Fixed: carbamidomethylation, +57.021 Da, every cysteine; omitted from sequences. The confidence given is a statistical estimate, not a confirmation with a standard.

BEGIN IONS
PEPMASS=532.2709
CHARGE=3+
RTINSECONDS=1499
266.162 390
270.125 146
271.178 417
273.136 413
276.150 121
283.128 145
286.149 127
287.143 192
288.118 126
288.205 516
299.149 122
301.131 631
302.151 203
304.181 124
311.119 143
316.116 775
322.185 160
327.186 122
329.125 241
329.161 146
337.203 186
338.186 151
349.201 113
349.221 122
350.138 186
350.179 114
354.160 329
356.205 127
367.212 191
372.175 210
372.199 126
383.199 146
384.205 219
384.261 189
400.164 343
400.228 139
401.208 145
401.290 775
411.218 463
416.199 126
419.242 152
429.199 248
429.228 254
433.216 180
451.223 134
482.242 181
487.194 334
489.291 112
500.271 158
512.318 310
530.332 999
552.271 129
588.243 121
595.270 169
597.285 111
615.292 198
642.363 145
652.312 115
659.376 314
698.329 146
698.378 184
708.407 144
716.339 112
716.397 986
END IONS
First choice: KHYADTYGEELLR (high)
Mods: none
Elemental formula: C71H107N19O23
Monoisotopic mass: 1593.7787 Da
Precursor mass error: +7.6 ppm
Explained intensity: 60%
Cleavages seen: 9 of 12
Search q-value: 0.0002
Neutral mass: 1593.791 Da
Residues the ladder does not order: K1-H2, A4-D5, L12-R13
Labelled peaks: [(266.162, "b2"), (271.178, "y2-NH3"), (273.136, "internal HY-CO"), (288.118, "internal ADT"), (288.205, "y2"), (301.131, "internal HY"), (316.116, "internal GEE"), (350.138, "internal YAD"), (372.175, "internal EEL"), (384.261, "y3-NH3"), (401.290, "y3"), (411.218, "b3-H2O"), (429.199, "internal GEEL"), (429.228, "b3"), (482.242, "y8-NH3^2"), (487.194, "internal HYAD"), (512.318, "y4-H2O"), (530.332, "y4"), (597.285, "b5-H2O"), (615.292, "b5"), (659.376, "y5"), (698.329, "b6-H2O"), (716.339, "b6"), (716.397, "y6")]

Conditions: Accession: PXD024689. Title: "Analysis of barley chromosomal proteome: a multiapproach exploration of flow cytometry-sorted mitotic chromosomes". Species: Hordeum vulgare. The sample: strain: Morex. The digestion used trypsin. Instrument for these spectra: maXis.